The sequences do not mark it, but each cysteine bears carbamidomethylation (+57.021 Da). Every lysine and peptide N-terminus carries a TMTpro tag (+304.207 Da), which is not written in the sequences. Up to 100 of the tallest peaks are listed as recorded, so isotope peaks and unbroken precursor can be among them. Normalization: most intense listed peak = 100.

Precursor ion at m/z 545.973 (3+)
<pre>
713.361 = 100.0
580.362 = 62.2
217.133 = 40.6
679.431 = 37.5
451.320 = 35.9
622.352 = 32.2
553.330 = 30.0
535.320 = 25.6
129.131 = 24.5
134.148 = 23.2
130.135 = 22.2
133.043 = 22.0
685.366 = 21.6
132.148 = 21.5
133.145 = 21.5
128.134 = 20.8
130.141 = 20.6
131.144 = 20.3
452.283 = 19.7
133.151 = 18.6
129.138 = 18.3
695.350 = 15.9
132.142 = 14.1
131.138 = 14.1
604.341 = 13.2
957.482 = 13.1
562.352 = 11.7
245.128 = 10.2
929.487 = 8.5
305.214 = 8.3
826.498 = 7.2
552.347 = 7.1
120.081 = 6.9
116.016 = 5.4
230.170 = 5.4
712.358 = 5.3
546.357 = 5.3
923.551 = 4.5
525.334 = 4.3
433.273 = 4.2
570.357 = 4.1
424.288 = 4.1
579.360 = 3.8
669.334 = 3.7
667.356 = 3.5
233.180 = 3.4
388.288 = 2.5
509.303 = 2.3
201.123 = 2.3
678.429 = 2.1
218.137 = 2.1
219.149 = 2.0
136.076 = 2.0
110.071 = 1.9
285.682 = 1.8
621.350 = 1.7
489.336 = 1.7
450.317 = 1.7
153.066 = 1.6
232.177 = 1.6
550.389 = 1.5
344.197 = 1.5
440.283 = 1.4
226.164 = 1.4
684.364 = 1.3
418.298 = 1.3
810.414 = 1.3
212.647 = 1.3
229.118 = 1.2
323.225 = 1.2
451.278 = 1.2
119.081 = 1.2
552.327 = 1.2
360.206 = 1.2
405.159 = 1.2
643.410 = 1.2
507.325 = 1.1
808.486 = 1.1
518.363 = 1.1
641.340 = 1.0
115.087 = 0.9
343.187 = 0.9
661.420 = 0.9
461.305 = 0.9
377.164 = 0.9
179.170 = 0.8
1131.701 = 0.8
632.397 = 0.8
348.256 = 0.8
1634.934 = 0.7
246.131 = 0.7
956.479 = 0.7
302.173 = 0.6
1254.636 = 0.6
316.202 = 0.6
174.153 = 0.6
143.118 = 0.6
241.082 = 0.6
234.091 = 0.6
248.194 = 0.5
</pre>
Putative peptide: FTCPFVEK
Estimated confidence: 99%
Lower-ranked matches: none found
Modifications: only the fixed ones
Molecular formula: C64[13C]14H120N12[15N]4O19S
Share of listed intensity explained: 83%
Bonds covered: 7 of 7
Source protein: Phosphatidylinositol transfer protein, membrane-associated 2 (Pitpnm2, A0A8I6AUE0)
Protein positions: 99-106
Species: Rattus norvegicus
Peak labels: 120.081: immonium F, 128.134: reporter ion, 129.131: reporter ion, 129.138: reporter ion, 130.135: reporter ion, 130.141: reporter ion, 131.138: reporter ion, 131.144: reporter ion, 132.142: reporter ion, 132.148: reporter ion, 133.043: immonium C(cam), 133.145: reporter ion, 133.151: reporter ion, 134.148: reporter ion, 201.123: int(VE-CO), 217.133: int(PF-CO), 218.137: int(PF-CO) iso1, 226.164: y1 2+, 229.118: int(VE), 245.128: int(PF), 246.131: int(PF) iso1, 305.214: intact tag, 344.197: int(PFV), 405.159: int(CPF), 424.288: a1, 451.320: y1, 452.283: b1, 525.334: a2, 535.320: b2-H2O, 553.330: b2, 562.352: y2-H2O, 580.362: y2, 661.420: y3-H2O, 679.431: y3, 685.366: a3, 695.350: b3-H2O, 713.361: b3, 808.486: y4-H2O, 810.414: b4, 826.498: y4, 923.551: y5, 929.487: a5, 957.482: b5

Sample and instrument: Sample: Rattus norvegicus. Sample conditions: material: hippocampus; time: aged (70 weeks old at start); tmt mix: ethanol gavage and water gavage rats; fraction: 13. The proteins underwent trypsin digestion. Acquired on Q Exactive HF.